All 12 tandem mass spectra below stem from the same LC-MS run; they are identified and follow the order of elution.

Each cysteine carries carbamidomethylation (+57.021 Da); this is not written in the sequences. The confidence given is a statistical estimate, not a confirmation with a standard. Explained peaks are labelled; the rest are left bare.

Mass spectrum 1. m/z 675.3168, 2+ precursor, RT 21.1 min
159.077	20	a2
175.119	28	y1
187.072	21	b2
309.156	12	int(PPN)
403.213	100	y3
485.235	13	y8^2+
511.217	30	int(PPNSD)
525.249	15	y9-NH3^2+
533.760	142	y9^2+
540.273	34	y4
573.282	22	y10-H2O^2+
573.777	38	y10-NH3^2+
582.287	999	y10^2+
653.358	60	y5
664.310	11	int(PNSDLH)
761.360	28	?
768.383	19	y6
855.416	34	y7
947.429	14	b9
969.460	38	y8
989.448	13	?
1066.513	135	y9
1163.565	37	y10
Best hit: GEPPNSDLHPMR
ID confidence: near certain, 99%
Theoretical neutral mass: 1348.6194 Da
Matched intensity: 98%
Source protein: Serine/threonine-protein kinase 25 (STK25, O00506)
Residues: 211-222
Neutral mass: 1348.619 Da
Stretches of unproven order: G1-E2, P10-M11

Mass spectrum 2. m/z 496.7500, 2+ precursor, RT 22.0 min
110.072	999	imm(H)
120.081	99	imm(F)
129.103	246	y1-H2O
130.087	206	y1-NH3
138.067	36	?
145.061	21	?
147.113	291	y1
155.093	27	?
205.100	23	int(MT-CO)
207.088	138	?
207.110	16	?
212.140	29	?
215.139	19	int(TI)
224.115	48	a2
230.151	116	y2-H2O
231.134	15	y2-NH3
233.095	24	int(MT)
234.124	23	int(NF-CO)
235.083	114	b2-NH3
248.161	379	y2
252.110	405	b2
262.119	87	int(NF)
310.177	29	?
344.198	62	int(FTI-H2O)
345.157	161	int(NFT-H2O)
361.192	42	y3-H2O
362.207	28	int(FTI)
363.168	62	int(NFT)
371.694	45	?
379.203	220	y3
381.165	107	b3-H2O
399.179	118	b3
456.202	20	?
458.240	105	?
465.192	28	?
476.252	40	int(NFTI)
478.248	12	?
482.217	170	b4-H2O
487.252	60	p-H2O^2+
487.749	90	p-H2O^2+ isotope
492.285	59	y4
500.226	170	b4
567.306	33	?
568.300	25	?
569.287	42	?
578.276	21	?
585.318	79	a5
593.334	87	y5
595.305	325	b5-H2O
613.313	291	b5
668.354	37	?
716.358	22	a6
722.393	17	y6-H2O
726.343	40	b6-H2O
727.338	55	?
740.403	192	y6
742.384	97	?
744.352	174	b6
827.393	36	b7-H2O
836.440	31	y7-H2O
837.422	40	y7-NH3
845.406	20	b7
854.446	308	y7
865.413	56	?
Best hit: HNFTIMTK selected as M+1
ID confidence: very likely, 90%
Theoretical neutral mass: 990.4957 Da
Matched intensity: 88%
Source protein: Calcium-binding protein 39 (CAB39, Q9Y376)
Residues: 241-248
Neutral mass: 991.485 Da (M+1 peak)
Stretches of unproven order: none

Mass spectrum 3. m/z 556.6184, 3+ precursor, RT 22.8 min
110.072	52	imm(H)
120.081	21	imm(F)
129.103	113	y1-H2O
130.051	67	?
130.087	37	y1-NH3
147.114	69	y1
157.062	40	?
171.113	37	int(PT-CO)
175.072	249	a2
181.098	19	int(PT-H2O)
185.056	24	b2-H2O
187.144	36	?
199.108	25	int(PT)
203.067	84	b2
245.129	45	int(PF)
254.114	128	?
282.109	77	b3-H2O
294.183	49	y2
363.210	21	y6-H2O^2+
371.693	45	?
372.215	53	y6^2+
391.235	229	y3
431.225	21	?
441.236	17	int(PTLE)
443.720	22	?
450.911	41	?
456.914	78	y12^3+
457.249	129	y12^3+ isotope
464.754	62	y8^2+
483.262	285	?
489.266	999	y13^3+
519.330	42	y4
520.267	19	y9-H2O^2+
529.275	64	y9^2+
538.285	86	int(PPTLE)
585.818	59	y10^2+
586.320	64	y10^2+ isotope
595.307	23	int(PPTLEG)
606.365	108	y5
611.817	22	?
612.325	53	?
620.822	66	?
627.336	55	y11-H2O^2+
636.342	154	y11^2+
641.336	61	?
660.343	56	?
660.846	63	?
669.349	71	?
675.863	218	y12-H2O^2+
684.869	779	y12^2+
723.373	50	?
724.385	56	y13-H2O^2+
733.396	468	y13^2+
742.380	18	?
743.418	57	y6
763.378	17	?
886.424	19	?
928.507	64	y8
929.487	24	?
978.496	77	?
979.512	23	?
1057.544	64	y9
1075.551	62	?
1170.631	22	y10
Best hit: N[Deamidated]SPPTLEGQHSKPFK
ID confidence: near certain, 99%
Theoretical neutral mass: 1666.8315 Da
Matched intensity: 78%
Source protein: Serine/threonine-protein kinase 25 (STK25, O00506)
Residues: 230-244
Neutral mass: 1666.833 Da
Stretches of unproven order: N1-S2, G8-Q9

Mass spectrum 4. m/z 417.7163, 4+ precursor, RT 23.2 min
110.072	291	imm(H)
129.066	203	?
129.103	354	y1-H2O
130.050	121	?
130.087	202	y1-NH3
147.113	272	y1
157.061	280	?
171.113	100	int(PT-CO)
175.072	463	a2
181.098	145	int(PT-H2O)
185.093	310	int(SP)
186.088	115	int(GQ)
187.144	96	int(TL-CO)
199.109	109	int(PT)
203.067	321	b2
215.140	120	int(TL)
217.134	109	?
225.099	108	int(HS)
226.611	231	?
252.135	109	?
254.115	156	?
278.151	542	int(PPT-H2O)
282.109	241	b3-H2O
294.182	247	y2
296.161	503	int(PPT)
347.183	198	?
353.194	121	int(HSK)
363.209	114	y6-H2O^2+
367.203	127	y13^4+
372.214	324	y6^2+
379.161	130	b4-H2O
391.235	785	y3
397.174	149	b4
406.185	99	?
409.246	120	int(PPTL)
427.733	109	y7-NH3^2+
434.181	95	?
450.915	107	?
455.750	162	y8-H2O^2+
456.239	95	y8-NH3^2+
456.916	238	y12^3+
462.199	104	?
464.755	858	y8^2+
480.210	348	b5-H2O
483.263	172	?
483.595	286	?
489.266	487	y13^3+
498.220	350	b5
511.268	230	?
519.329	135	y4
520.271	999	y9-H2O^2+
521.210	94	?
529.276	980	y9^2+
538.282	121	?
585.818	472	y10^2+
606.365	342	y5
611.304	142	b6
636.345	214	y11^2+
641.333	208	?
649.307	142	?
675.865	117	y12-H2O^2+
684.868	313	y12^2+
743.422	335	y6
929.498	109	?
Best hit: N[Deamidated]SPPTLEGQHSKPFK
ID confidence: near certain, 99%
Theoretical neutral mass: 1666.8315 Da
Matched intensity: 80%
Source protein: Serine/threonine-protein kinase 25 (STK25, O00506)
Residues: 230-244
Neutral mass: 1666.836 Da
Stretches of unproven order: N1-S2, G8-Q9

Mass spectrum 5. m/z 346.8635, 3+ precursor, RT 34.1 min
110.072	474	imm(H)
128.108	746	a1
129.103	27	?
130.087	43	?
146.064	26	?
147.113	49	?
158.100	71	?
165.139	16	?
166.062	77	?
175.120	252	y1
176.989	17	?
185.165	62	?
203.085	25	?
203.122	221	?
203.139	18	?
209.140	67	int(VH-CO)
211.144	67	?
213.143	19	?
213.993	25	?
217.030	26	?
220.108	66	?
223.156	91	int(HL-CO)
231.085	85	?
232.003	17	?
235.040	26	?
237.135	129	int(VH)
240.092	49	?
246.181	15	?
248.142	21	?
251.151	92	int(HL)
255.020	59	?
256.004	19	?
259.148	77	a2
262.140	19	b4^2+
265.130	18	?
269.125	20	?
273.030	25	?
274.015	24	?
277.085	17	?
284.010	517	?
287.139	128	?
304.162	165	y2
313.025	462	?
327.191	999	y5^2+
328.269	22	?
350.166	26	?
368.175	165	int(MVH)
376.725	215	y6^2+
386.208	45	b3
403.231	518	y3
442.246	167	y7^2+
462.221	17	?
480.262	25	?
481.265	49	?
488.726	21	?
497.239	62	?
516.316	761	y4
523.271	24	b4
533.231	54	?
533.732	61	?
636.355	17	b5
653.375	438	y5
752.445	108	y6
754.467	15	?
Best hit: [Acetyl]-LMVHLVER
ID confidence: near certain, 99%
Theoretical neutral mass: 1037.5692 Da
Matched intensity: 67%
Source protein: Serine/threonine-protein kinase 25 (STK25, O00506)
Residues: 404-411
Neutral mass: 1037.569 Da
Stretches of unproven order: none

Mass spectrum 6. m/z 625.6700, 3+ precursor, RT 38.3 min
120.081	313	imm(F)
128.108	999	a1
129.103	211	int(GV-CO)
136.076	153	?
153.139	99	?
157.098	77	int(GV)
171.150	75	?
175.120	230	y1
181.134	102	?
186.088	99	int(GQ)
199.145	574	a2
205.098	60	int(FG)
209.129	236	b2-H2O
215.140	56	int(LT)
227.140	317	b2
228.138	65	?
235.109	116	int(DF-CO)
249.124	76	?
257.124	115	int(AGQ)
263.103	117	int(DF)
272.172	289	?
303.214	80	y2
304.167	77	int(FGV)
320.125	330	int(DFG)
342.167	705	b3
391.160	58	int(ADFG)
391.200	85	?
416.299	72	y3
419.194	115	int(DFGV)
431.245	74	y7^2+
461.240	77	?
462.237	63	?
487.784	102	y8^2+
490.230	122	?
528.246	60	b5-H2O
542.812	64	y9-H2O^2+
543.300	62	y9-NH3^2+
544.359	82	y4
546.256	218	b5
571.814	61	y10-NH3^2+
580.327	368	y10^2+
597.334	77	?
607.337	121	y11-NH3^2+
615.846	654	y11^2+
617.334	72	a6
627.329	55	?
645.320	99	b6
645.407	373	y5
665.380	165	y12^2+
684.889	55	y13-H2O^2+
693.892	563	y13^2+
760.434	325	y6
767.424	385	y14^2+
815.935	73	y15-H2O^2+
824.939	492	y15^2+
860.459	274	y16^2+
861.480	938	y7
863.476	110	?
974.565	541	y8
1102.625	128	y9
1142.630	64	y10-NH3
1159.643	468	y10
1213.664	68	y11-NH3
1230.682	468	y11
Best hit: [Acetyl]-LADFGVAGQLTDTQIKR
ID confidence: near certain, 99%
Theoretical neutral mass: 1873.9898 Da
Matched intensity: 90%
Neutral mass: 1873.988 Da
Stretches of unproven order: none

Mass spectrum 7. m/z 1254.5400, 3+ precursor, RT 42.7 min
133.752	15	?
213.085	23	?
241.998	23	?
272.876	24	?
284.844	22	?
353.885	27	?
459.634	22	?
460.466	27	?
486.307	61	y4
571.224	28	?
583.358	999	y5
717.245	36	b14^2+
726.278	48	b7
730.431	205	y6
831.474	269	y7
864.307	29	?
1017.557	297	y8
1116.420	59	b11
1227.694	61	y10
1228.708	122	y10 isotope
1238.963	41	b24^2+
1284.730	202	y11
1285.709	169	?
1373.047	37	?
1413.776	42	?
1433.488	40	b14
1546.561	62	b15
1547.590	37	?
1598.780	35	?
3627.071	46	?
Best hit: SEGHGEESSSEDSDIDGEAEDGEQGPIWTFPPTIR selected as M+1
ID confidence: very likely, 85%
Theoretical neutral mass: 3759.5932 Da
Matched intensity: 81%
Source protein: Serine/threonine-protein kinase 25 (STK25, O00506)
Residues: 292-326
Neutral mass: 3760.598 Da (M+1 peak)
Stretches of unproven order: S1-E7, S8-E11, D12-D14, D16-Q24, P26-I27, P32-R35

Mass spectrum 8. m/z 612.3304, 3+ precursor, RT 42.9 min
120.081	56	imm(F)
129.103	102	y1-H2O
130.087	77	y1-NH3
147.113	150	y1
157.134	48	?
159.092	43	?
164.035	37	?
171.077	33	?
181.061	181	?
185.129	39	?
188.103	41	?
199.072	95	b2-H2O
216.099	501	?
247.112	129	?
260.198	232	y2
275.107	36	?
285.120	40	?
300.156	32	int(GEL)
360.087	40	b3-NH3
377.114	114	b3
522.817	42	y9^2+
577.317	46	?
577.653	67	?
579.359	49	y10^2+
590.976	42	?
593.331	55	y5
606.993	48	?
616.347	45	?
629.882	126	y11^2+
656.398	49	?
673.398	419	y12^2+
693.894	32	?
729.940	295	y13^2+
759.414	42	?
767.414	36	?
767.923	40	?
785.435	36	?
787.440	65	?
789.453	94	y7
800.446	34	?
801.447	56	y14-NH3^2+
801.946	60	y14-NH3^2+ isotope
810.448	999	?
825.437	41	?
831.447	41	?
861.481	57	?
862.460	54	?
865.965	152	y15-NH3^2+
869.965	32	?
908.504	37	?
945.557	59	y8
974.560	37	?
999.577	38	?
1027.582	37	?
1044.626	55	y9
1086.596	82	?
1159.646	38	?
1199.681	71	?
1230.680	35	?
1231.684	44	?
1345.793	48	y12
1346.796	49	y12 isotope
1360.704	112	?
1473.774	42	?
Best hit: SQ[Deamidated]CLSTLVRPVFGELK
ID confidence: very likely, 95%
Theoretical neutral mass: 1833.9659 Da
Matched intensity: 41%
Source protein: Serine/threonine-protein kinase 25 (STK25, O00506)
Residues: 355-370
Neutral mass: 1833.969 Da
Stretches of unproven order: S1-C3, P10-V11, F12-E14

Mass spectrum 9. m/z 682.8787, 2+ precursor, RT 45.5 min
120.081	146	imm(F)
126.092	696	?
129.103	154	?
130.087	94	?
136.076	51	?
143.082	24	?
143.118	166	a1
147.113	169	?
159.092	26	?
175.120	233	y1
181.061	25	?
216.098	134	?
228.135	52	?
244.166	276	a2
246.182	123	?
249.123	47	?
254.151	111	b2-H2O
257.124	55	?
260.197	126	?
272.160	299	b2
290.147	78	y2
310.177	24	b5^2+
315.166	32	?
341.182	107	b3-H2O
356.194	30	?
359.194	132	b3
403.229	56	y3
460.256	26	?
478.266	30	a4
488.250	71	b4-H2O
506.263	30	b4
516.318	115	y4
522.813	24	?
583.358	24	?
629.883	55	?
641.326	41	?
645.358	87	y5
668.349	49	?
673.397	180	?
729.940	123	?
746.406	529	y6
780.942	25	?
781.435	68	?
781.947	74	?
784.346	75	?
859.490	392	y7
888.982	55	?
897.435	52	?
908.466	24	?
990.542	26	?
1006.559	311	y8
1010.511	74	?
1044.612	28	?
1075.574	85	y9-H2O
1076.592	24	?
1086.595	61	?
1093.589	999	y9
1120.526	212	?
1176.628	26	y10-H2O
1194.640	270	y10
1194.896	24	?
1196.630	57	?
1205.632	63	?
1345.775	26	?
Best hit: [Acetyl]-KTSFLTELIDR
ID confidence: very likely, 85%
Competing matches: K[Acetyl]TSFLTELIDR - long shot, 15%
Too few site-determining ions to place the modification firmly.
Theoretical neutral mass: 1363.7347 Da
Matched intensity: 58%
Source protein: Serine/threonine-protein kinase 25 (STK25, O00506)
Residues: 276-286
Neutral mass: 1363.743 Da
Stretches of unproven order: none

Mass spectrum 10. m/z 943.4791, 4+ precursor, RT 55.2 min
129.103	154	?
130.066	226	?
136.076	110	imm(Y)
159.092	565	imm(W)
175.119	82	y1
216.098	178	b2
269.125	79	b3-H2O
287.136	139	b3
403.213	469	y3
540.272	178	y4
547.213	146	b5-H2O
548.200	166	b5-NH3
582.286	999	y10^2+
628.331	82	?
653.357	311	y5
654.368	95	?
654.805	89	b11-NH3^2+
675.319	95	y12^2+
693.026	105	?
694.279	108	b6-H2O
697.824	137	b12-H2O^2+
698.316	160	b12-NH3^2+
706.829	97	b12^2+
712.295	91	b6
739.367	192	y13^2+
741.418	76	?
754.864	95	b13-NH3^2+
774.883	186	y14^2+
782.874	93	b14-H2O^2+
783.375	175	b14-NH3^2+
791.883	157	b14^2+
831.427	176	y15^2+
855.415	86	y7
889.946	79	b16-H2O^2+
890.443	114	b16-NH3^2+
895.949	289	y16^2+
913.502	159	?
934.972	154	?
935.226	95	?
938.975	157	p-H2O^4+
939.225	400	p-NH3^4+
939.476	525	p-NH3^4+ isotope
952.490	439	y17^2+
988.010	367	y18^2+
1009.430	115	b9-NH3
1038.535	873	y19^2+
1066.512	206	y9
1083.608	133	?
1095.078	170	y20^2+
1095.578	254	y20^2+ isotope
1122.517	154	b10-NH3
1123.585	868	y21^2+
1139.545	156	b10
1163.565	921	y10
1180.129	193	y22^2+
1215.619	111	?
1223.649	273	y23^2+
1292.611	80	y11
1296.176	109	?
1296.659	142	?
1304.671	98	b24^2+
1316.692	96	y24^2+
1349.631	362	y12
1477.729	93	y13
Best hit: QSAYDFKADIWSLGITAIELAKGEPPNSDLHPMR
ID confidence: near certain, 99%
Theoretical neutral mass: 3769.8774 Da
Matched intensity: 89%
Source protein: Serine/threonine-protein kinase 25 (STK25, O00506)
Residues: 189-222
Neutral mass: 3769.887 Da
Stretches of unproven order: Q1-S2, Y4-F6, K7-I10, P26-N27, S28-D29, P32-M33

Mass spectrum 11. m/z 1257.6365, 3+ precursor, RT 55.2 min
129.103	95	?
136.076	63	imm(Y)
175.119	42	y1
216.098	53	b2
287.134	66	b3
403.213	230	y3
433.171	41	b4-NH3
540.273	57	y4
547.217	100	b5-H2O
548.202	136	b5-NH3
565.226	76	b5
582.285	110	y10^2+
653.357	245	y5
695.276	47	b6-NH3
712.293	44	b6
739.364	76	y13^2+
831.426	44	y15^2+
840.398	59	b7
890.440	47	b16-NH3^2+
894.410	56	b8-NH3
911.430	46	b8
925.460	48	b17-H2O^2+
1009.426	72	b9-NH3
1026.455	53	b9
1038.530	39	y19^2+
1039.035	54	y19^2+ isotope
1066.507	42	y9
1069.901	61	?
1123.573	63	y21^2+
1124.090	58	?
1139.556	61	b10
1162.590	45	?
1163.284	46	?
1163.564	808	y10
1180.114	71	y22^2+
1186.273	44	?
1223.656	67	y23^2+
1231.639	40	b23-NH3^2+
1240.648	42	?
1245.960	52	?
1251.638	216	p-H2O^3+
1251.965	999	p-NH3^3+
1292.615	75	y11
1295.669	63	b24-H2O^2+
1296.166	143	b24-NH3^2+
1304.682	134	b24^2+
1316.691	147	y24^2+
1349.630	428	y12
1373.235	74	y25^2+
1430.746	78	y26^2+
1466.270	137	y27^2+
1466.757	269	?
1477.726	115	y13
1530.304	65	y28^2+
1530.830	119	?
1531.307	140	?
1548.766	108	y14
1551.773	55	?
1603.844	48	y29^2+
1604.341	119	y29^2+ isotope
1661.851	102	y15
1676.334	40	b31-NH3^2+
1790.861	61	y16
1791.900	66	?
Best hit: QSAYDFKADIWSLGITAIELAKGEPPNSDLHPMR
ID confidence: near certain, 99%
Theoretical neutral mass: 3769.8774 Da
Matched intensity: 85%
Source protein: Serine/threonine-protein kinase 25 (STK25, O00506)
Residues: 189-222
Neutral mass: 3769.888 Da
Stretches of unproven order: Q1-S2, Y4-D5, G14-I15, T16-I18, P26-D29, P32-M33

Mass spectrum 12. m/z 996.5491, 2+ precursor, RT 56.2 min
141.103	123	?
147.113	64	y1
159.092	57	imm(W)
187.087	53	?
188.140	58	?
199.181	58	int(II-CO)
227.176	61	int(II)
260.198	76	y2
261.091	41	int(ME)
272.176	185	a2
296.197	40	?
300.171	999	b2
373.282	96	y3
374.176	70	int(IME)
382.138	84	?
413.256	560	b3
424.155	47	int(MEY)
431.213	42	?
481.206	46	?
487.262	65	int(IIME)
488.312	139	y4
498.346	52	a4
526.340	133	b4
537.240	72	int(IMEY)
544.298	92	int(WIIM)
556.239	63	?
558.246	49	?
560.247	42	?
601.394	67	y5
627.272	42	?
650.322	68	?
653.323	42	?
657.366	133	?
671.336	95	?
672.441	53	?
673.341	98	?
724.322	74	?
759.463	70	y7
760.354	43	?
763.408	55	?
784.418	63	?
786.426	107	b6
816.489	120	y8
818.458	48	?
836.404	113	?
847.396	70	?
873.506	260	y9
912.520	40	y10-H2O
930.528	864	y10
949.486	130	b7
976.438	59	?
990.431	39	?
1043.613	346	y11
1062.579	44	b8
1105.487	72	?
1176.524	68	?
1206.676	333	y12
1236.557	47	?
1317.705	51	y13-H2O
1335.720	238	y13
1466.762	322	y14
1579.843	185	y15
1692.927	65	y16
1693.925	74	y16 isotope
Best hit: LWIIMEYLGGGSALDLLK
ID confidence: near certain, 99%
Theoretical neutral mass: 1991.0802 Da
Matched intensity: 77%
Source protein: Serine/threonine-protein kinase 25 (STK25, O00506)
Residues: 91-108
Neutral mass: 1991.084 Da
Stretches of unproven order: L1-W2, S12-A13

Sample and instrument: Sample origin: Homo sapiens. Peptides were generated by digestion with trypsin. Fragmentation technique: HCD.